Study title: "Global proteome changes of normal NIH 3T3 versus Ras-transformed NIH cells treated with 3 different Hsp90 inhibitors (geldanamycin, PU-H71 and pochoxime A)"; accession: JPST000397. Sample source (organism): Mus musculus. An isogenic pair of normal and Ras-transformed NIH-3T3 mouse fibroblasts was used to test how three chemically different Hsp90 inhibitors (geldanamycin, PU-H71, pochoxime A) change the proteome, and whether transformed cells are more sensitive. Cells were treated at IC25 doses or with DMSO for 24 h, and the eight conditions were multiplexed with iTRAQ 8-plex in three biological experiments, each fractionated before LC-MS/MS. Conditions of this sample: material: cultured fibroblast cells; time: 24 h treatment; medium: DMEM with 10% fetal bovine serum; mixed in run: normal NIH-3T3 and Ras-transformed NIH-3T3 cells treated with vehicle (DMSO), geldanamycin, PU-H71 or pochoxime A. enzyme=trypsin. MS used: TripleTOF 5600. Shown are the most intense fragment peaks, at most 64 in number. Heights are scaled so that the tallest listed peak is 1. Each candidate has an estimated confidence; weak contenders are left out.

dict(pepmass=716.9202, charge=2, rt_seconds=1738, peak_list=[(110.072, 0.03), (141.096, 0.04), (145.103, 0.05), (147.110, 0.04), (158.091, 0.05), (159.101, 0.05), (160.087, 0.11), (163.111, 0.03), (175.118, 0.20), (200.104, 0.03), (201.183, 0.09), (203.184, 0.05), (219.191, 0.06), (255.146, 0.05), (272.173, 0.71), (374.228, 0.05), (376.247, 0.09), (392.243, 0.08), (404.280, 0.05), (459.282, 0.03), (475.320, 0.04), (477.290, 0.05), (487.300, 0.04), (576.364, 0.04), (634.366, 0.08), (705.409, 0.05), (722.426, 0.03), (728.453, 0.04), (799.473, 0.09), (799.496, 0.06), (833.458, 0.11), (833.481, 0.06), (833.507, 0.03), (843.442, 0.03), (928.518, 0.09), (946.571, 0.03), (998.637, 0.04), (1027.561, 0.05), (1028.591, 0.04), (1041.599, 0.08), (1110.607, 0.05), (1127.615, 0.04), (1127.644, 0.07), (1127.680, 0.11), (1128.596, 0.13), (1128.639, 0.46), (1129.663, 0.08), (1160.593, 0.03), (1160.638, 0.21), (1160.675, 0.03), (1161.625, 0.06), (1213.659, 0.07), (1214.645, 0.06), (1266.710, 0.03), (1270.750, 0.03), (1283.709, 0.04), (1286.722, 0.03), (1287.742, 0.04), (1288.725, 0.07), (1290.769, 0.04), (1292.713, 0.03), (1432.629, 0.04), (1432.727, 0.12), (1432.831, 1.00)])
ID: (+304.21)-SLEAQIIQAR
Est. probability: 99%
Other possibilities: n/a
Modified residues: an iTRAQ 8-plex tag on the N-terminus | Elemental formula: C55[13C]7H109N18[15N]O19 | Calculated monoisotopic mass: 1431.8352 Da | Error: -6.5 ppm | Explained intensity: 33% | Order taken from the database: I7-A9
Fragment ions: 1432.831 (precursor) | 175.118 (y1) | 833.458 (b5) | 799.473 (y7) | 928.518 (y8) | 392.243 (b1) | 1041.599 (y9) | 634.366 (b3) | 158.091 (y1-NH3) | 705.409 (b4) | 487.300 (y4) | 728.453 (y6)